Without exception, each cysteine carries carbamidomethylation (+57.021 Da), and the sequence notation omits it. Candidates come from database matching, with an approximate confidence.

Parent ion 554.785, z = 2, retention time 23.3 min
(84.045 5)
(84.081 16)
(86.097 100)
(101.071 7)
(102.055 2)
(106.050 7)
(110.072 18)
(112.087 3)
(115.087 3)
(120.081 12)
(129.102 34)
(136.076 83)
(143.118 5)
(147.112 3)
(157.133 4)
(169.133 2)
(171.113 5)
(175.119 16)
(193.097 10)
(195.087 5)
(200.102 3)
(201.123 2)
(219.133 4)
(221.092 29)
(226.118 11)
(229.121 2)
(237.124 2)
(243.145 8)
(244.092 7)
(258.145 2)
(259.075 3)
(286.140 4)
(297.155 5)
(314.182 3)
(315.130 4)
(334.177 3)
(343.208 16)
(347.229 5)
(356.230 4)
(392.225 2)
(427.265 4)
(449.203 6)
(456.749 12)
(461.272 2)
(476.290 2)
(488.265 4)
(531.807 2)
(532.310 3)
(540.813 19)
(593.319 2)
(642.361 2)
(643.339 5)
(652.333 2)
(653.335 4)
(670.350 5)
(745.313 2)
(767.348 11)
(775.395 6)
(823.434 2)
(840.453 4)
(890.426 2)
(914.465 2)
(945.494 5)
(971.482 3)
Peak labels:
- 106.050: y(1) +S
- 219.133: y(2) +L
- 347.229: y(3) +K
- 461.272: y(4) +N
- 532.310: y(5) +A
- 775.395: y(7) +DQ
- 945.494: y(9) +GL
- 221.092: b(2) +YG
- 334.177: b(3) +L
- 449.203: b(4) +D
- 201.123: y(2)-H2O
- 258.145: y(5)-NH3^2+
- 642.361: y(6)-H2O
- 643.339: y(6)-NH3
- 745.313: b(7)-NH3
- 193.097: a(2)
- 143.118: internal GL-CO
- 171.113: internal GL
- 200.102: internal QA
- 243.145: internal NK
- 244.092: internal DQ
- 286.140: internal GLD
- 314.182: internal ANK
- 315.130: internal DQA
- 356.230: internal NKL
- 427.265: internal ANKL
- 84.045: immonium Q-NH3
- 84.081: immonium K-NH3
- 86.097: immonium L/I
- 101.071: immonium Q
- 136.076: immonium Y
Best match: YGLDQANKLS
Confidence in the match: confident, 99%
Elemental formula: C48H77N13O17
Share of listed intensity explained: 62%
Backbone bonds with an ion: 9 of 9
Protein match: TraB superfamily protein (CCNA_02312, A0A0H3CA42)
Location: 94-103
Neutral mass: 1107.555 Da

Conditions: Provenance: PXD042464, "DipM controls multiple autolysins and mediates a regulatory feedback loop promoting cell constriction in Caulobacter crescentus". The specimen is from Caulobacter vibrioides. Sample details: strain: NA1000 derivative; material: cells; extract: anti-FLAG co-immunoprecipitation after formaldehyde crosslinking. Digestion was done with trypsin. Acquisition: HCD on Q Exactive Plus.